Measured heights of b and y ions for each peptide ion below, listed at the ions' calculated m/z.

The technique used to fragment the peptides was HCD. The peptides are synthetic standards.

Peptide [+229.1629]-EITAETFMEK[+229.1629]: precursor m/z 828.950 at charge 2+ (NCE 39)
BEGIN PEAKS
mz 359.2128 abund 999 b1
mz 376.2757 abund 879 y1
mz 472.2969 abund 400 b2
mz 505.3183 abund 200 y2
mz 573.3445 abund 340 b3
mz 636.3588 abund 230 y3
mz 644.3817 abund 300 b4
mz 773.4243 abund 350 b5
mz 783.4272 abund 140 y4
mz 874.4719 abund 210 b6
mz 884.4749 abund 220 y5
mz 1013.5175 abund 130 y6
mz 1021.5403 abund 130 b7
mz 1084.5546 abund 130 y7
mz 1152.5808 abund 90 b8
mz 1185.6023 abund 190 y8
mz 1281.6234 abund 100 b9
mz 1298.6864 abund 80 y9
END PEAKS

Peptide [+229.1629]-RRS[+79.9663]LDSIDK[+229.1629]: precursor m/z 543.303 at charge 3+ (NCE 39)
BEGIN PEAKS
mz 271.6898 abund 250 b2 2+
mz 376.2757 abund 999 y1
mz 386.2713 abund 70 b1
mz 469.2445 abund 150 b5 2+
mz 491.3027 abund 400 y2
mz 542.3724 abund 30 b2
mz 604.3867 abund 120 y3
mz 691.4188 abund 539 y4
mz 806.4457 abund 60 y5
mz 919.5298 abund 50 y6
END PEAKS

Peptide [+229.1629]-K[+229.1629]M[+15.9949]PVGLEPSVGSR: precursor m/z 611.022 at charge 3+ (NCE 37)
BEGIN PEAKS
mz 175.1190 abund 270 y1
mz 262.1510 abund 20 y2
mz 294.2177 abund 200 b1 2+
mz 301.6665 abund 60 y6 2+
mz 319.1725 abund 70 y3
mz 367.7354 abund 130 b2 2+
mz 416.2618 abund 20 b3 2+
mz 418.2408 abund 50 y4
mz 465.7960 abund 100 b4 2+
mz 494.3067 abund 70 b5 2+
mz 505.2729 abund 70 y5
mz 550.8488 abund 90 b6 2+
mz 587.4281 abund 100 b1
mz 602.3256 abund 999 y6
mz 615.3701 abund 260 b7 2+
mz 663.8964 abund 20 b8 2+
mz 707.4124 abund 100 b9 2+
mz 731.3682 abund 150 y7
mz 756.9467 abund 10 b10 2+
mz 785.4574 abund 20 b11 2+
mz 844.4523 abund 90 y8
mz 901.4738 abund 480 y9
mz 1097.5950 abund 320 y11
mz 1229.7328 abund 20 b7
mz 1244.6304 abund 10 y12
END PEAKS

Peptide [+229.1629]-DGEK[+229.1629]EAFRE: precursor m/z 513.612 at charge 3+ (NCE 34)
BEGIN PEAKS
mz 148.0604 abund 160 y1
mz 304.1616 abund 40 y2
mz 345.1971 abund 370 b1
mz 402.2186 abund 40 b2
mz 444.7632 abund 280 b4 2+
mz 451.2299 abund 40 y3
mz 504.7874 abund 170 y6 2+
mz 509.2845 abund 999 b5 2+
mz 522.2671 abund 240 y4
mz 531.2612 abund 90 b3
mz 544.8030 abund 929 b6 2+
mz 569.3087 abund 40 y7 2+
mz 597.8195 abund 689 y8 2+
mz 618.3373 abund 470 b7 2+
mz 651.3097 abund 40 y5
END PEAKS

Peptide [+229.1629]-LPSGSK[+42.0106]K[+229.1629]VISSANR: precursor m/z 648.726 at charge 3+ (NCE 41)
BEGIN PEAKS
mz 175.1190 abund 440 y1
mz 289.1619 abund 50 y2
mz 343.2543 abund 929 b1
mz 360.1990 abund 40 y3
mz 440.3070 abund 40 b2
mz 447.2310 abund 90 y4
mz 527.3391 abund 50 b3
mz 534.2631 abund 210 y5
mz 552.3403 abund 50 y8 2+
mz 584.3605 abund 60 b4
mz 599.8817 abund 220 b7 2+
mz 637.3931 abund 50 y9 2+
mz 647.3471 abund 170 y6
mz 671.3926 abund 50 b5
mz 680.9091 abund 60 y10 2+
mz 705.9579 abund 50 b9 2+
mz 709.4199 abund 110 y11 2+
mz 746.4155 abund 180 y7
mz 749.4739 abund 70 b10 2+
mz 752.9359 abund 120 y12 2+
mz 801.4623 abund 999 y13 2+
mz 828.5084 abund 60 b12 2+
mz 885.5299 abund 100 b13 2+
END PEAKS

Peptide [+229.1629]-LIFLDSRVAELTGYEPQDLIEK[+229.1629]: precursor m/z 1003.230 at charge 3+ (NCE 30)
BEGIN PEAKS
mz 343.2543 abund 202 b1
mz 376.2757 abund 234 y1
mz 456.3383 abund 159 b2
mz 505.3183 abund 276 y2
mz 536.3160 abund 276 y7 2+
mz 537.8291 abund 42 b7 2+
mz 587.3633 abund 11 b8 2+
mz 600.8373 abund 11 y8 2+
mz 603.4067 abund 74 b3
mz 618.4024 abund 170 y3
mz 622.8818 abund 21 b9 2+
mz 687.4031 abund 128 b10 2+
mz 716.4908 abund 53 b4
mz 731.4865 abund 340 y4
mz 743.9452 abund 64 b11 2+
mz 761.4036 abund 11 y11 2+
mz 794.4690 abund 96 b12 2+
mz 822.9797 abund 74 b13 2+
mz 831.5178 abund 723 b5
mz 846.5134 abund 128 y5
mz 904.5114 abund 138 b14 2+
mz 967.5197 abund 21 y15 2+
mz 969.0327 abund 680 b15 2+
mz 974.5720 abund 42 y6
mz 1017.5591 abund 21 b16 2+
mz 1045.5702 abund 11 y16 2+
mz 1071.6248 abund 574 y7
mz 1074.6509 abund 21 b7
mz 1081.5884 abund 53 b17 2+
mz 1089.0862 abund 999 y17 2+
mz 1139.1018 abund 340 b18 2+
mz 1146.5997 abund 42 y18 2+
mz 1195.6439 abund 96 b19 2+
mz 1200.6674 abund 85 y8
mz 1203.1417 abund 32 y19 2+
mz 1244.7565 abund 21 b9
mz 1252.1859 abund 74 b20 2+
mz 1276.6759 abund 117 y20 2+
mz 1316.7072 abund 64 b21 2+
mz 1333.2179 abund 128 y21 2+
mz 1363.7307 abund 21 y9
mz 1373.7991 abund 21 b10
mz 1420.7521 abund 42 y10
mz 1486.8831 abund 21 b11
mz 1521.7998 abund 32 y11
mz 1587.9308 abund 11 b12
mz 1634.8839 abund 21 y12
mz 1644.9523 abund 11 b13
mz 1808.0155 abund 11 b14
mz 1937.0581 abund 53 b15
END PEAKS

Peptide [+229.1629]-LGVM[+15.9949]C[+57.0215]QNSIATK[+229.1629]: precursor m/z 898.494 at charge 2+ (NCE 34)
BEGIN PEAKS
mz 343.2543 abund 769 b1
mz 376.2757 abund 809 y1
mz 400.2757 abund 559 b2
mz 477.3234 abund 719 y2
mz 499.3441 abund 749 b3
mz 548.3605 abund 999 y3
mz 646.3796 abund 120 b4
mz 661.4446 abund 260 y4
mz 748.4766 abund 330 y5
mz 806.4102 abund 60 b5
mz 862.5195 abund 290 y6
mz 934.4688 abund 40 b6
mz 990.5781 abund 160 y7
mz 1048.5117 abund 60 b7
mz 1135.5437 abund 80 b8
mz 1150.6088 abund 180 y8
mz 1248.6278 abund 80 b9
mz 1297.6442 abund 30 y9
mz 1319.6649 abund 60 b10
mz 1420.7126 abund 40 b11
mz 1453.7340 abund 70 y11
END PEAKS

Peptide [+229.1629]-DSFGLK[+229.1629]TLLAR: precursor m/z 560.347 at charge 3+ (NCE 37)
BEGIN PEAKS
mz 175.1190 abund 999 y1
mz 246.1561 abund 80 y2
mz 345.1971 abund 340 b1
mz 359.2401 abund 70 y3
mz 432.2292 abund 130 b2
mz 465.8185 abund 70 y6 2+
mz 472.3242 abund 60 y4
mz 522.3605 abund 50 y7 2+
mz 550.8713 abund 130 y8 2+
mz 553.8342 abund 490 b6 2+
mz 573.3719 abund 100 y5
mz 579.2976 abund 90 b3
mz 604.3580 abund 699 b7 2+
mz 624.4055 abund 120 y9 2+
mz 636.3190 abund 240 b4
mz 660.9000 abund 729 b8 2+
mz 667.9215 abund 659 y10 2+
mz 717.4421 abund 569 b9 2+
mz 749.4031 abund 80 b5
mz 752.9606 abund 460 b10 2+
mz 1100.7354 abund 20 y8
END PEAKS

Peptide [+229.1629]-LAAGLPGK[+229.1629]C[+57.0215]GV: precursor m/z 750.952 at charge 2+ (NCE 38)
BEGIN PEAKS
mz 343.2543 abund 400 b1
mz 414.2914 abund 320 b2
mz 423.7389 abund 60 y6 2+
mz 485.3285 abund 230 b3
mz 542.3500 abund 509 b4
mz 583.8867 abund 120 b8 2+
mz 655.4340 abund 450 b5
mz 663.9020 abund 80 b9 2+
mz 692.3962 abund 90 y4
mz 749.4177 abund 60 y5
mz 809.5082 abund 30 b7
mz 846.4705 abund 999 y6
mz 959.5546 abund 50 y7
mz 1016.5760 abund 140 y8
mz 1087.6132 abund 130 y9
mz 1158.6503 abund 200 y10
END PEAKS

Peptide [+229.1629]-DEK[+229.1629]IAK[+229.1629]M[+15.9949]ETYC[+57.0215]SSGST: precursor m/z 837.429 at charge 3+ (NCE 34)
BEGIN PEAKS
mz 120.0655 abund 999 y1
mz 207.0975 abund 735 y2
mz 264.1190 abund 88 y3
mz 345.1971 abund 955 b1
mz 351.1510 abund 132 y4
mz 416.2525 abund 367 b3 2+
mz 438.1831 abund 73 y5
mz 472.7945 abund 411 b4 2+
mz 474.2397 abund 411 b2
mz 508.3130 abund 323 b5 2+
mz 598.2137 abund 103 y6
mz 686.9420 abund 691 b6 2+
mz 760.4597 abund 103 b7 2+
mz 824.9810 abund 206 b8 2+
mz 831.4976 abund 235 b3
mz 875.5048 abund 176 b9 2+
mz 944.5817 abund 176 b4
mz 957.0365 abund 191 b10 2+
mz 1015.6188 abund 103 b5
mz 1037.0518 abund 118 b11 2+
END PEAKS

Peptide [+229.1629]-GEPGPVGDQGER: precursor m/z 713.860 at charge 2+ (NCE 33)
BEGIN PEAKS
mz 175.1190 abund 260 y1
mz 287.1917 abund 90 b1
mz 361.1830 abund 30 y3
mz 416.2343 abund 999 b2
mz 429.2092 abund 10 y8 2+
mz 489.2416 abund 989 y4
mz 506.2463 abund 50 y10 2+
mz 513.2870 abund 30 b3
mz 570.3085 abund 100 b4
mz 604.2686 abund 20 y5
mz 661.2900 abund 40 y6
mz 766.4297 abund 110 b6
mz 823.4511 abund 30 b7
mz 857.4112 abund 30 y8
mz 914.4326 abund 30 y9
mz 938.4781 abund 380 b8
mz 1011.4854 abund 380 y10
mz 1066.5366 abund 30 b9
mz 1123.5581 abund 10 b10
mz 1140.5280 abund 10 y11
mz 1252.6007 abund 40 b11
END PEAKS

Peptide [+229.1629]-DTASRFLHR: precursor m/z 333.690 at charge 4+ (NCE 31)
BEGIN PEAKS
mz 156.5926 abund 90 y2 2+
mz 175.1190 abund 919 y1
mz 213.1346 abund 20 y3 2+
mz 272.4927 abund 10 y6 3+
mz 286.6688 abund 30 y4 2+
mz 312.1779 abund 450 y2
mz 345.1971 abund 999 b1
mz 364.7194 abund 50 y5 2+
mz 380.7112 abund 430 b5 2+
mz 408.2354 abund 809 y6 2+
mz 425.2619 abund 200 y3
mz 443.7539 abund 400 y7 2+
mz 446.2448 abund 579 b2
mz 454.2454 abund 60 b6 2+
mz 494.2778 abund 50 y8 2+
mz 510.7874 abund 20 b7 2+
mz 517.2819 abund 60 b3
mz 572.3303 abund 370 y4
mz 604.3140 abund 60 b4
END PEAKS

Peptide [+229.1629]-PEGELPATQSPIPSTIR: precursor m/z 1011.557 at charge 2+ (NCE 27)
BEGIN PEAKS
mz 175.1190 abund 321 y1
mz 288.2030 abund 34 y2
mz 389.2507 abund 34 y3
mz 456.2656 abund 620 b2
mz 513.2870 abund 103 b3
mz 573.3355 abund 356 y5
mz 634.3539 abund 23 y12 2+
mz 642.3297 abund 632 b4
mz 755.4137 abund 999 b5
mz 783.4723 abund 149 y7
mz 852.4664 abund 34 b6
mz 870.5043 abund 126 y8
mz 923.5035 abund 103 b7
mz 998.5629 abund 80 y9
mz 1024.5513 abund 69 b8
mz 1099.6106 abund 57 y10
mz 1152.6099 abund 80 b9
mz 1170.6477 abund 23 y11
mz 1239.6418 abund 92 b10
mz 1267.7004 abund 551 y12
mz 1380.7845 abund 126 y13
mz 1449.7787 abund 138 b12
mz 1566.8486 abund 92 y15
END PEAKS

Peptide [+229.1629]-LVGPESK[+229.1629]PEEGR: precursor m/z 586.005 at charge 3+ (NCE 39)
BEGIN PEAKS
mz 175.1190 abund 300 y1
mz 232.1404 abund 999 y2
mz 294.1428 abund 10 y5 2+
mz 343.2543 abund 759 b1
mz 361.1830 abund 320 y3
mz 442.3227 abund 330 b2
mz 472.7718 abund 40 y6 2+
mz 490.2256 abund 10 y4
mz 499.3441 abund 260 b3
mz 516.2878 abund 270 y7 2+
mz 580.8091 abund 10 y8 2+
mz 585.3683 abund 440 b7 2+
mz 587.2784 abund 260 y5
mz 629.3354 abund 130 y9 2+
mz 657.8462 abund 290 y10 2+
mz 698.4160 abund 140 b9 2+
mz 707.3804 abund 310 y11 2+
mz 725.4395 abund 90 b5
mz 762.9373 abund 170 b10 2+
mz 791.4481 abund 110 b11 2+
mz 812.4716 abund 20 b6
mz 944.5363 abund 10 y6
mz 1031.5682 abund 20 y7
mz 1257.6637 abund 50 y9
mz 1314.6851 abund 40 y10
END PEAKS